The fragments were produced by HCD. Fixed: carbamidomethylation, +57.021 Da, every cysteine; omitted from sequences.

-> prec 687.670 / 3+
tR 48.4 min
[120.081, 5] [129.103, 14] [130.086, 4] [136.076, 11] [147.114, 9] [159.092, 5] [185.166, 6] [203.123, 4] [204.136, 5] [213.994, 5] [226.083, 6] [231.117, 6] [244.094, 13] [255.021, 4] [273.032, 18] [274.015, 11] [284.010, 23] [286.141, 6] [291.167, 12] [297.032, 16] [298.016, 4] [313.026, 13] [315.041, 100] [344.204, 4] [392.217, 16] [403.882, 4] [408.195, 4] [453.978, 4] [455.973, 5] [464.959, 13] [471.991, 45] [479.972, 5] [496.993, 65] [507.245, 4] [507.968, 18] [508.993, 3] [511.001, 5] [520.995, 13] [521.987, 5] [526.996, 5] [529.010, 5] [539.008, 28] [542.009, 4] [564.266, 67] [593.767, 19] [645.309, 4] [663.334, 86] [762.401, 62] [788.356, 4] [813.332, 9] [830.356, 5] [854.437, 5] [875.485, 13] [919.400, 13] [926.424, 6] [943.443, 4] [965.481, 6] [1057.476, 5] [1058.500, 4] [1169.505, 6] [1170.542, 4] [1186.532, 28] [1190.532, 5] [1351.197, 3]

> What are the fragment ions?
y1+ (147.114), y2+ (204.136), y3+ (291.167), y4+ (392.217), y5+ (507.245), y6+ (564.266), y7+ (663.334), y8+ (762.401), y9+ (875.485), b3+ (286.141), b8+ (830.356), b9+ (943.443), b10+ (1057.476), b11+ (1186.532), y1-H2O+ (129.103), y1-NH3+ (130.086), b8-NH3+ (813.332), b9-NH3+ (926.424), b11-NH3+ (1169.505)

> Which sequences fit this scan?
  LGDVDNDTLNELVVGDTSGK (confidence 90%)

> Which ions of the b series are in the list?
b3, b8, b9, b10 and b11.

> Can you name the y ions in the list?
y1, y2, y3, y4, y5, y6, y7, y8 and y9.

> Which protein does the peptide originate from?
KICSTOR complex protein ITFG2 (ITFG2, Q969R8), residues 25 to 44.